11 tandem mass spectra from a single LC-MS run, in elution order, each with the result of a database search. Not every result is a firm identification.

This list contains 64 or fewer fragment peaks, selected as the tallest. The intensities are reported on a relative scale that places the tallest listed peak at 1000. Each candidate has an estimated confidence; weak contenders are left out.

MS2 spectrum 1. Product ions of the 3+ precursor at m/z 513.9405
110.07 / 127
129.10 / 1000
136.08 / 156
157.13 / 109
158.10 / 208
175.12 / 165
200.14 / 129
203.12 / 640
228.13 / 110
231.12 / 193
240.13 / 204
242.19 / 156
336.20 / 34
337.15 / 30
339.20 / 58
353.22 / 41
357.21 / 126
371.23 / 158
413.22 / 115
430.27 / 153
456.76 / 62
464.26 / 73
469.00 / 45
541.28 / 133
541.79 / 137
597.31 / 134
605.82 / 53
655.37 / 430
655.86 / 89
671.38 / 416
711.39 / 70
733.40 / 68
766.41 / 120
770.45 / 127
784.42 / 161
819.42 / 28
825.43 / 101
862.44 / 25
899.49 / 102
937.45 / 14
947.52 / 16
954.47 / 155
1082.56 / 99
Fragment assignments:
imm. H	110.07
y1	175.12
a2	203.12
b2	231.12
y3	413.22
y4	541.28
y9++	541.79
y10-NH3++	597.31
y10++	605.82
y6	711.39
y7	825.43
y8-NH3	937.45
y8	954.47
y9	1082.56
First choice: MVVQKENGLQHTR
ID confidence: 99%

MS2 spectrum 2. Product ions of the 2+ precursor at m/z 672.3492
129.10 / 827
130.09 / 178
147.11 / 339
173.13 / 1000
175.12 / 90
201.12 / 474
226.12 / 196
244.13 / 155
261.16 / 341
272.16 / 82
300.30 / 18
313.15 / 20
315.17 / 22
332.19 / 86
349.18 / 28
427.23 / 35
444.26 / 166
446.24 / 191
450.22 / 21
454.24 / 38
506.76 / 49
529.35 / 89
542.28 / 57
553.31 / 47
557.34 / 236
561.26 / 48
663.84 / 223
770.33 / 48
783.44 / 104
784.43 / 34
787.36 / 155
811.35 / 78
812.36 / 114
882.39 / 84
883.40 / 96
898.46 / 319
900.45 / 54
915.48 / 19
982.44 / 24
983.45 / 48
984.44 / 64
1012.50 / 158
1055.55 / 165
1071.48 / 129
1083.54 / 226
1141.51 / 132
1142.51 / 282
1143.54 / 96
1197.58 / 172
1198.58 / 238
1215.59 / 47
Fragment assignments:
y1-H2O	129.10
y1-NH3	130.09
y1	147.11
a2	173.13
b2	201.12
y2-NH3	244.13
y2	261.16
y3-NH3	315.17
y3	332.19
b4-NH3	427.23
b4	444.26
y4	446.24
b9++	506.76
a5	529.35
b10++	542.28
b5	557.34
y5	561.26
p-NH3++	663.84
y7-NH3	770.33
b7	783.44
y7	787.36
b8	898.46
y8	900.45
b9	1012.50
a10	1055.55
b10	1083.54
b11	1197.58
First choice: SISRIPEDNANK
ID confidence: 99%

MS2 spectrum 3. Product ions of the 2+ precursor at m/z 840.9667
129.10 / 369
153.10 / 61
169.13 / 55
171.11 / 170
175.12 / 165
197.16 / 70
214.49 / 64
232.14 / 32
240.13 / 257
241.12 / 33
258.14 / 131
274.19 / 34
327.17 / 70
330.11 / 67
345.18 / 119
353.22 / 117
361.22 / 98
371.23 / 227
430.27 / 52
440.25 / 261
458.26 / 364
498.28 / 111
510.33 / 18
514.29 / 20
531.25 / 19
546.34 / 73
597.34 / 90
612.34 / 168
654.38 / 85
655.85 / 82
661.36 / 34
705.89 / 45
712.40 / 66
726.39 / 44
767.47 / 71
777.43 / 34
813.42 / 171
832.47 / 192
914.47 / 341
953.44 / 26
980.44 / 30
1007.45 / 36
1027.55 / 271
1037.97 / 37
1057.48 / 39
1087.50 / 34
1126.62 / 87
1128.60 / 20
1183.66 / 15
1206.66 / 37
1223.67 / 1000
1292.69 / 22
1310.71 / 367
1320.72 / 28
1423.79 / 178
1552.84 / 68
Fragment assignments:
y1	175.12
b2-H2O	240.13
b2-NH3	241.12
b2	258.14
y2	274.19
b3-H2O	353.22
y3	361.22
b3	371.23
a4	430.27
b4-H2O	440.25
b4	458.26
y4	498.28
y5	597.34
y11++	612.34
b6	654.38
y12++	655.85
y13++	712.40
y6	726.39
b7	767.47
y7	813.42
y8	914.47
y9	1027.55
y10	1126.62
b11	1183.66
y11	1223.67
y12-H2O	1292.69
y12	1310.71
b12	1320.72
y13	1423.79
y14	1552.84
First choice: KELSPVLTSEVHSVR
ID confidence: 99%

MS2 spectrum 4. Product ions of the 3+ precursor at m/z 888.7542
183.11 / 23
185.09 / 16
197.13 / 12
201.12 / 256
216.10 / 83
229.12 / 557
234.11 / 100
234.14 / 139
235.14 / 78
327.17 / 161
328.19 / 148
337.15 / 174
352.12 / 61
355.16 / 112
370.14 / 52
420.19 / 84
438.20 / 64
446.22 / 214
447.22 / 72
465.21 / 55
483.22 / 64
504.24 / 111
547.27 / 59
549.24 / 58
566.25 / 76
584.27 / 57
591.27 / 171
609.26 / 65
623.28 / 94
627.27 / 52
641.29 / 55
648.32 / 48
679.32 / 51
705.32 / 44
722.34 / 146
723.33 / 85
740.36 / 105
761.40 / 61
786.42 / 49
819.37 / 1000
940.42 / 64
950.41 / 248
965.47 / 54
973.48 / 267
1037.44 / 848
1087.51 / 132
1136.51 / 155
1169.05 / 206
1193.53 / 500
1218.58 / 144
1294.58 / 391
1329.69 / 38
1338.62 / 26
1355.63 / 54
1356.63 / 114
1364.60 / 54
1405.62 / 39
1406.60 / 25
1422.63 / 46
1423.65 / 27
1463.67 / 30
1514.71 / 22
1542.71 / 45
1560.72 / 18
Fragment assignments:
a2	201.12
b2	229.12
y2	234.14
b3	328.19
y4	446.22
y5	547.27
y6	648.32
y7	761.40
y14++	786.42
y17++	965.47
y9	973.48
y19++	1087.51
y20++	1169.05
y21++	1218.58
y12	1329.69
First choice: VEVYEDDQDNKIKDPDLTTPDSK
ID confidence: 99%

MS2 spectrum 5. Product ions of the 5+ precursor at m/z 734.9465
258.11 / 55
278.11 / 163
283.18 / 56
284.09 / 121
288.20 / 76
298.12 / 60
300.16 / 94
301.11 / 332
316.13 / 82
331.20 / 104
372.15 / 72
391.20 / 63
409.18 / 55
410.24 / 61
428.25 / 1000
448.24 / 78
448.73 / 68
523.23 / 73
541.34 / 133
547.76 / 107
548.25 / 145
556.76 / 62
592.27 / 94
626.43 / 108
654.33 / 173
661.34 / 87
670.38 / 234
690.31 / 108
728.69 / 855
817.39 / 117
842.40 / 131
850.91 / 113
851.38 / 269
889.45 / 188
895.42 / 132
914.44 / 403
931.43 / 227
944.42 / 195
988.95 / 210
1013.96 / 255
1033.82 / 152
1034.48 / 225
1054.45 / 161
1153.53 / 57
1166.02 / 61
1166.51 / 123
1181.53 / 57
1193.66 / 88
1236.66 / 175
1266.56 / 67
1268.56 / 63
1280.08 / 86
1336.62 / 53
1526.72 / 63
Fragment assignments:
internal-GEA	258.11
b3-NH3	284.09
b3	301.11
y3	331.20
b4	372.15
y4-H2O	410.24
y4	428.25
y5	541.34
y6	670.38
y29+++	1033.82
y14	1526.72
First choice: NGEATVNGEENGAHAINNHSKPMEIDGDVEIPPSK
ID confidence: 60%

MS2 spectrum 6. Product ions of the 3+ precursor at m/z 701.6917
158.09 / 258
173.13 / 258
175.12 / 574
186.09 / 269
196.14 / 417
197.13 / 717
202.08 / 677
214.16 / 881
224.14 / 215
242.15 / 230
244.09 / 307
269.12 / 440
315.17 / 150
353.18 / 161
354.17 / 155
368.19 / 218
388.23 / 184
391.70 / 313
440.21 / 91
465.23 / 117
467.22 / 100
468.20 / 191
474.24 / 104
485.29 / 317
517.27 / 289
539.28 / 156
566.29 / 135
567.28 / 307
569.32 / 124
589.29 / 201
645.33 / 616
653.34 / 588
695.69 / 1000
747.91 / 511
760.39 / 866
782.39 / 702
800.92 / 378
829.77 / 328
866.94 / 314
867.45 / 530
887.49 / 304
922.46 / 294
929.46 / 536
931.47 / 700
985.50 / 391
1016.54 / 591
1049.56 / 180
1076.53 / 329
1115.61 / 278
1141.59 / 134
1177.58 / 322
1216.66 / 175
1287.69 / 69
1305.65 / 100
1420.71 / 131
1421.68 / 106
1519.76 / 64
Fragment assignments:
y1-NH3	158.09
y1	175.12
a2	214.16
b2-H2O	224.14
b2	242.15
internal-EN	244.09
b3-H2O	353.18
b3-NH3	354.17
y3	388.23
y6++	391.70
y7++	465.23
b4-H2O	467.22
b4-NH3	468.20
y4	517.27
b5-H2O	566.29
b5-NH3	567.28
y9++	589.29
y5	645.33
y10++	653.34
p-H2O+++	695.69
y12++	760.39
y6	782.39
y13-H2O++	800.92
y14++	866.94
y15-H2O++	922.46
y7	929.46
y15++	931.47
y8	1076.53
y9	1177.58
y11	1420.71
y12	1519.76
First choice: QIENVVDKTFFHQENVR
ID confidence: 99%

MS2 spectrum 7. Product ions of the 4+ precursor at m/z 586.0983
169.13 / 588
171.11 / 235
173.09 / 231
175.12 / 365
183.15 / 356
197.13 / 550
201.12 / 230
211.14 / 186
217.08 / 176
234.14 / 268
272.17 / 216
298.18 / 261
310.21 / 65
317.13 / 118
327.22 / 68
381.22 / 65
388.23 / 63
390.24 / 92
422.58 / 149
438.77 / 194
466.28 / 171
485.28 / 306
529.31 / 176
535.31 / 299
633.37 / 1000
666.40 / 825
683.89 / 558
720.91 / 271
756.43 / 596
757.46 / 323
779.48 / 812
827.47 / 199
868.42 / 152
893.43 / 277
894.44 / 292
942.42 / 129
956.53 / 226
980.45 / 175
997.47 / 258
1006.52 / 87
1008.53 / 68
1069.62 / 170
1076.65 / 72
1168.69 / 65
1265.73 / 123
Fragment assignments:
internal-PV-CO	169.13
b2	171.11
y1	175.12
internal-PL-CO	183.15
internal-PV	197.13
internal-VT	201.12
internal-PL	211.14
y2	272.17
internal-PVT	298.18
internal-LPV	310.21
b3	327.22
b7++	390.24
y11+++	422.58
b8++	438.77
y9++	535.31
y11++	633.37
b6	666.40
y12++	683.89
b7	779.48
y8	956.53
y9	1069.62
b10	1076.65
y10	1168.69
y11	1265.73
First choice: GLRPLELPVTPVIEQGNKKPR
ID confidence: 99%

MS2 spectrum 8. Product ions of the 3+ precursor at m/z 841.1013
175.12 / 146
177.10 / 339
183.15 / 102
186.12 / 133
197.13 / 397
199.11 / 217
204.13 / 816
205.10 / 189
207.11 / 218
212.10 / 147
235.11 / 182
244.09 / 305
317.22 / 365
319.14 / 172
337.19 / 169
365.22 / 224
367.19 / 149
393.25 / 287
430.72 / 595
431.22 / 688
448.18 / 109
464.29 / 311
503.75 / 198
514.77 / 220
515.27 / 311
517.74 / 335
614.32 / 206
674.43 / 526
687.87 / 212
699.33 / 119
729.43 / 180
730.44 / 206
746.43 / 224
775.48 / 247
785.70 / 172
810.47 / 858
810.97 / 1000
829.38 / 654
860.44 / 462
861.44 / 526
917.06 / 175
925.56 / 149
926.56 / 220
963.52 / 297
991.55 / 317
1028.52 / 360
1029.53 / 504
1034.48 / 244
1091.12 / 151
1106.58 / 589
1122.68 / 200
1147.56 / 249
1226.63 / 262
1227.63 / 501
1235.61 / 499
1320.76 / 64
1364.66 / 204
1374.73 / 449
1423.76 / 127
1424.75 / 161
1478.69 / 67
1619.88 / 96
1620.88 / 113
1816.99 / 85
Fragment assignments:
y2-H2O	186.12
y2	204.13
a2	207.11
b2	235.11
b9++	517.74
y13++	687.87
y9	963.52
b9	1034.48
b10	1147.56
y13	1374.73
First choice: SFTPHQQAHIPNSIMTILEATGK
ID confidence: 60%

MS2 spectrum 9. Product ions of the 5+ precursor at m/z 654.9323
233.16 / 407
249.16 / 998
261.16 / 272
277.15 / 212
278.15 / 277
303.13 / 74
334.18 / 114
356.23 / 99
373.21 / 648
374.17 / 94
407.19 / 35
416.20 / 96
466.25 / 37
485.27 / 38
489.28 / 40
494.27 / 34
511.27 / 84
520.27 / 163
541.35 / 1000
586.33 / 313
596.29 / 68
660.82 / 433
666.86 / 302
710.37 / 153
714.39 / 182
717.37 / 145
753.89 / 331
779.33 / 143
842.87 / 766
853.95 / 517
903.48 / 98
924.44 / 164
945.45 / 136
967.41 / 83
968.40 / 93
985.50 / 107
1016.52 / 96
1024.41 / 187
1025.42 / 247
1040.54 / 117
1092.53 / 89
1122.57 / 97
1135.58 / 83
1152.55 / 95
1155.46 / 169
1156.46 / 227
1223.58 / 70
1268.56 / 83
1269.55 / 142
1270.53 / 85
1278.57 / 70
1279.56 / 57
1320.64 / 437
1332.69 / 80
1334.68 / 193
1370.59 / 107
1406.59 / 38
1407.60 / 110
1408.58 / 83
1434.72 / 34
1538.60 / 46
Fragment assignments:
b3	303.13
internal-FVS	334.18
y3	373.21
b4	374.17
y4	520.27
y11++	666.86
y12++	710.37
y13++	753.89
y15++	853.95
y16++	903.48
y8	985.50
y9	1122.57
First choice: STNAGFTLGHGFQFVSLSSPLHNHTLFPEK
ID confidence: 90%

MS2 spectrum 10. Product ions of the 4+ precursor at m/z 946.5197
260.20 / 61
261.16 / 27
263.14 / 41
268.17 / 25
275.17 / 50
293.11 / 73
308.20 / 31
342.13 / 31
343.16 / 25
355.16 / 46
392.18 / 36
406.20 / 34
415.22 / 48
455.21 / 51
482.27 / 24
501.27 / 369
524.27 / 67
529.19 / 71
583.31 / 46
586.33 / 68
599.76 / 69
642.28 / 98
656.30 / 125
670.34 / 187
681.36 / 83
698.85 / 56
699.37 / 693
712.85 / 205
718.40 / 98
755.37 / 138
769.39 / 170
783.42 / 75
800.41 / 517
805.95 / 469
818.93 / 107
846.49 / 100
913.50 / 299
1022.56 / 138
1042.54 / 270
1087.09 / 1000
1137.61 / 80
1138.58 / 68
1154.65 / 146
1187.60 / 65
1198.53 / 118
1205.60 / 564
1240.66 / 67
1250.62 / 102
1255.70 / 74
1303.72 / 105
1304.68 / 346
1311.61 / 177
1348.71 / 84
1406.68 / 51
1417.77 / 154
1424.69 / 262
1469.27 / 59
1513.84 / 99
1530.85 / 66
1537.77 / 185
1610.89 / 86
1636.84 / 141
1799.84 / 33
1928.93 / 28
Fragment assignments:
y2	260.20
internal-PPL	308.20
internal-EVN	343.16
b4	482.27
internal-PPLTD	524.27
y6	718.40
y14++	805.95
y7	846.49
b18++	1022.56
b19++	1087.09
b30+++	1137.61
b22++	1240.66
y11	1303.72
b24++	1348.71
b26++	1469.27
y13	1513.84
y14	1610.89
First choice: DLPRPSEVNETILRPLNVEPPLTDLQKSEELIK
ID confidence: 90%

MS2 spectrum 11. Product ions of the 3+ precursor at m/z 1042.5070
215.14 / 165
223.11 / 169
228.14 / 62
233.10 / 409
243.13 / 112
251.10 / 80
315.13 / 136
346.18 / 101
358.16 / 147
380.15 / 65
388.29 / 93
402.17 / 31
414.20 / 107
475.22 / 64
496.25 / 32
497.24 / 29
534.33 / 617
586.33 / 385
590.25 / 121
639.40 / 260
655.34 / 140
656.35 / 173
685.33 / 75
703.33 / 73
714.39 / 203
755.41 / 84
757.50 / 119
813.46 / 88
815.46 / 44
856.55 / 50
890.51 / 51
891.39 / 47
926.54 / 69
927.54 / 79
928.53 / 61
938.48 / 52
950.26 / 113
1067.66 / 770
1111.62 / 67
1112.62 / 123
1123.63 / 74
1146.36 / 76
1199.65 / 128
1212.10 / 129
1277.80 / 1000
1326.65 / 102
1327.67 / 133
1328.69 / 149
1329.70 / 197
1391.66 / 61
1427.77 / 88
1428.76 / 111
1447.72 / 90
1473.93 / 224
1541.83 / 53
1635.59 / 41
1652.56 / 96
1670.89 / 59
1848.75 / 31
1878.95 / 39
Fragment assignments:
internal-LE-CO	215.14
b2	233.10
internal-LE	243.13
b3	346.18
internal-LED	358.16
y3	388.29
b4	475.22
internal-PNVNA	496.25
y10++	534.33
b5	590.25
y12++	639.40
b6-H2O	685.33
b6	703.33
y7	757.50
y8	856.55
b8	891.39
y10	1067.66
y23++	1212.10
y12	1277.80
y14	1473.93
b15	1652.56
b17	1848.75
First choice: TMLEDLGMDDEGDDDPVPLPNVNAAILKK
ID confidence: 90%

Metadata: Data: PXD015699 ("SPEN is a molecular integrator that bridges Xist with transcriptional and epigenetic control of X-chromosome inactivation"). The sample derives from Mus musculus. The sample: material: nuclear extract; extract: GFP-trap immunoprecipitate. Proteins were cut into peptides with trypsin. MS2 spectra: HCD, acquired on Q Exactive HF-X.